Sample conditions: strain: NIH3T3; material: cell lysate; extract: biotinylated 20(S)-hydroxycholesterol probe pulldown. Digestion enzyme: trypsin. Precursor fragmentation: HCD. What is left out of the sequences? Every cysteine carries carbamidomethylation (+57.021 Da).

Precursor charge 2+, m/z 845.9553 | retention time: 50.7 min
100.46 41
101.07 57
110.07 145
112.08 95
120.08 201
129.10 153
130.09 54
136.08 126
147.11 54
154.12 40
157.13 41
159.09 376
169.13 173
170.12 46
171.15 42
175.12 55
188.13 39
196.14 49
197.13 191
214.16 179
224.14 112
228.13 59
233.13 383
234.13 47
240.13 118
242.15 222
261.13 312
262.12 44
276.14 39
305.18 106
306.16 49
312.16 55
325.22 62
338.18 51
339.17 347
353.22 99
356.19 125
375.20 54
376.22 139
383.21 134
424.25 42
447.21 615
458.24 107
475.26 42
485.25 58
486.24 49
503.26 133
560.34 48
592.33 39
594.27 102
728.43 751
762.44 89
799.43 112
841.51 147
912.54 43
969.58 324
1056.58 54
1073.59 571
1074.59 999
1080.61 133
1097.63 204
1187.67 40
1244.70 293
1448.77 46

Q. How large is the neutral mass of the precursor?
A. The neutral mass is 1689.896 Da, from (m/z − 1.00728) × 2.

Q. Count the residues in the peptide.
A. Residues: 16.

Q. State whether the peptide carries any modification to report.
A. Yes, the peptide is modified: oxidation on M1.

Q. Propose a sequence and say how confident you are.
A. M(+15.99)LWFQGAIPAAIASAK - confident

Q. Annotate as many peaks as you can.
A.
101.07: imm. Q
120.08: imm. F
129.10: y1-H2O
130.09: y1-NH3
147.11: y1
159.09: imm. W
197.13: b2-CH4SO
233.13: a2
240.13: int(PAA)
242.15: int(GAI)
261.13: b2
276.14: int(FQ)
305.18: y3
353.22: int(AIPA)
376.22: y4
383.21: b3-CH4SO
424.25: int(PAAIA)
447.21: b3
560.34: y6
594.27: b4
728.43: y8
841.51: y9
912.54: y10
969.58: y11
1080.61: y12-NH3
1097.63: y12
1244.70: y13

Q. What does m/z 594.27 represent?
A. That's b4 at m/z 594.27, in other words the first 4 residues (MLWF), charge 1+.

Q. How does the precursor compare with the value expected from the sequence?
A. By calculation the m/z is 845.9529, which means an error of +2.8 ppm.

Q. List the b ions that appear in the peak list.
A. b2, b3 and b4.

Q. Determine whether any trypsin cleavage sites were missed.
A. Missed sites: 0.